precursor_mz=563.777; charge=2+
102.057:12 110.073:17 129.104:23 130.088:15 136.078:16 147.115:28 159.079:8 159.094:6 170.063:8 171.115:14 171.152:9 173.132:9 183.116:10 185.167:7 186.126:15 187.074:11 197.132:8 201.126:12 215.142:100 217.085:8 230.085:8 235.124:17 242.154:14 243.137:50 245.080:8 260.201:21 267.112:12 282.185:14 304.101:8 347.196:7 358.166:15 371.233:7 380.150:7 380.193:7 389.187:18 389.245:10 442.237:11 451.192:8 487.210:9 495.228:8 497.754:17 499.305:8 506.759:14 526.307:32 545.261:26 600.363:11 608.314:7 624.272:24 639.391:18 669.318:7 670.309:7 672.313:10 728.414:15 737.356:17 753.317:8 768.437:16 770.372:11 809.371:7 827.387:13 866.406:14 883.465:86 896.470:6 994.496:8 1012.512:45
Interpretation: DAIGTGAFHTH
Assignment confidence: moderate, 65%
Other possibilities: none of these (very weak, 35%)
Observed mass: 1125.539 Da
Ions assigned: 110.073 immonium H, 159.079 a2, 187.074 b2, 669.318 y6, 770.372 y7, 809.371 y8-H2O, 827.387 y8

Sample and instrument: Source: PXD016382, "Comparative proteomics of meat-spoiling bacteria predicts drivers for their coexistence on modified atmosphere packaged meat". Recorded for this sample: material: bacterial cells; medium: meat simulation medium; time: exponential growth phase. Protease for the digest: trypsin. Mass spectrometer Q Exactive HF-X, fragmentation HCD.